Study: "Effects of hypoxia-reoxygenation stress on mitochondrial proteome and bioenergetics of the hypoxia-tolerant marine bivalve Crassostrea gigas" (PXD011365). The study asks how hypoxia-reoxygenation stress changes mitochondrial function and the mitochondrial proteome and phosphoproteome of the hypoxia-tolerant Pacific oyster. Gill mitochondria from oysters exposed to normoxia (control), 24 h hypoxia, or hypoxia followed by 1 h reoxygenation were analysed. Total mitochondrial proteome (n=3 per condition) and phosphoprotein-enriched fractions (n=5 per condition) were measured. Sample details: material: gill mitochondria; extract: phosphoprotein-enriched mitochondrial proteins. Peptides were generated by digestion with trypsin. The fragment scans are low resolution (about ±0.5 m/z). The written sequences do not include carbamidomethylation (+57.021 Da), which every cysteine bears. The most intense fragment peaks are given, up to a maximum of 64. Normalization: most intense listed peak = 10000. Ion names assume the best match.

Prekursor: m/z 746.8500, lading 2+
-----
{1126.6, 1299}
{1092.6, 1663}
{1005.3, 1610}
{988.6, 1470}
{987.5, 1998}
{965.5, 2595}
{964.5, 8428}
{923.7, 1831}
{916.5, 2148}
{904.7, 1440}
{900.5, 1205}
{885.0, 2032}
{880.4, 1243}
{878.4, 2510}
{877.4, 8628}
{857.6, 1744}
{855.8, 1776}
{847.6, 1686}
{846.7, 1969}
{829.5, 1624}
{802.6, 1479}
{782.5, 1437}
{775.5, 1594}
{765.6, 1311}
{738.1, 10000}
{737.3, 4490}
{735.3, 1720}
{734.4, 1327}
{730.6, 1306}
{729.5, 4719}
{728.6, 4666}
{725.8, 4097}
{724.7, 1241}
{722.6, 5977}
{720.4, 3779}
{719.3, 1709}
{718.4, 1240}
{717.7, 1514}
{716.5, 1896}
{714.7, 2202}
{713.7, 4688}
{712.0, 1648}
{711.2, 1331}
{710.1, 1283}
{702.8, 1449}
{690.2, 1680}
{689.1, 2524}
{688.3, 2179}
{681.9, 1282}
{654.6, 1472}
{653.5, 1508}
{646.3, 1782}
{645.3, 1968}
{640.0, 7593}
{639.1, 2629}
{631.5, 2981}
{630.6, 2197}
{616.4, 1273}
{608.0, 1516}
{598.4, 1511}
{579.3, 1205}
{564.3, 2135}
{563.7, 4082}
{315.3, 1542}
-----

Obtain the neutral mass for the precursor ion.
M = (m/z − 1.00728) × 2 = 1491.685 Da.

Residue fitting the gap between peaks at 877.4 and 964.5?
Measured gap 87.1 versus residue mass 87.0: a match to serine (S).

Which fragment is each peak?
877.4 y7 | 964.5 y8 +S | 1092.6 y9 +Q | 640.0 y10(2+) +W | 616.4 b5 | 598.4 b5-18 | 738.1 precursor-18(2+) | 878.4 y7 M+1 | 965.5 y8 M+1

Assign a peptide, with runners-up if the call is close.
ITWQSPCDMVQK (99%)